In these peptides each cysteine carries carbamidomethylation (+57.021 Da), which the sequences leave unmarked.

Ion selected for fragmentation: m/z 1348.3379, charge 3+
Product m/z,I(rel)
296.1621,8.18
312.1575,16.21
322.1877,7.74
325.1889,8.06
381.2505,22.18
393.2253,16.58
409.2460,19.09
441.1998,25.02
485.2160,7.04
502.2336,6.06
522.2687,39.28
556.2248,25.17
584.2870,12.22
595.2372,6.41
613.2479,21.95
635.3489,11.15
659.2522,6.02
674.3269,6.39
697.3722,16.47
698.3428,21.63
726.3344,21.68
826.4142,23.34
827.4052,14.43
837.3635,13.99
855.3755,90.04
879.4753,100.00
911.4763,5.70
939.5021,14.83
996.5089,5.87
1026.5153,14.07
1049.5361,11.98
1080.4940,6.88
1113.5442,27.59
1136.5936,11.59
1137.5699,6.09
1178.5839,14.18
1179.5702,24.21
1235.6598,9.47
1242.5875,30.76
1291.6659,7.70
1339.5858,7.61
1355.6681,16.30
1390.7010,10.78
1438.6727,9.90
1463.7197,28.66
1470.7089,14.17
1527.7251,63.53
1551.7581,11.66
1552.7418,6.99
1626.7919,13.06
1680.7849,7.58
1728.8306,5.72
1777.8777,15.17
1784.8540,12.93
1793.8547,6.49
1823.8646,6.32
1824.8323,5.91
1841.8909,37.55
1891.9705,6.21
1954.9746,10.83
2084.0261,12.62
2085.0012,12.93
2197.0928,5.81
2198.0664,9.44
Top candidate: [-17.0265]-QALIPVDEDGLEPQVCVIELGGTVGDIESM[+15.9949]PFIEAFR
ID confidence: almost certain
Elemental formula: C179H280N42O60S2
Monoisotopic mass: 4041.9591 Da
Mass error: +8.1 ppm
Intensity explained: 65%
Protein: CTP synthase 1 (CTPS1, P17812)
Organism: Homo sapiens
Fragment assignments:
322.1877  y2
393.2253  y3
522.2687  y4
635.3489  y5
879.4753  y7
1026.5153  y8
1113.5442  y9
1242.5875  y10
1355.6681  y11
1470.7089  y12
1527.7251  y13
1626.7919  y14
1784.8540  y16
1841.8909  y17
1954.9746  y18
2084.0261  y19
2197.0928  y20
1390.7010  y25(2+)
296.1621  b3
409.2460  b4
1178.5839  y10-CH4SO
1291.6659  y11-CH4SO
1463.7197  y13-CH4SO
1777.8777  y17-CH4SO
1823.8646  y17-H2O
1824.8323  y17-NH3
381.2505  a4
312.1575  internal-PVD
325.1889  internal-PQV
441.1998  internal-PVDE
485.2160  internal-PQVC
502.2336  internal-CVIE
556.2248  internal-PVDED
584.2870  internal-PQVCV
613.2479  internal-PVDEDG
697.3722  internal-PQVCVI

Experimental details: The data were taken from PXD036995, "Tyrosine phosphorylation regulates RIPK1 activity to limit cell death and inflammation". The sample under study is from Homo sapiens. The study asks how tyrosine phosphorylation of RIPK1 regulates TNF-induced cell death and inflammation. For the proteomics part, Flag-tagged human RIPK1 was overexpressed in HEK293T cells and immunoprecipitated to identify associated proteins, including candidate kinases, by LC-MS/MS of excised gel bands. Enzyme used for proteolysis: trypsin. Instrument: Orbitrap Fusion; fragmentation: HCD.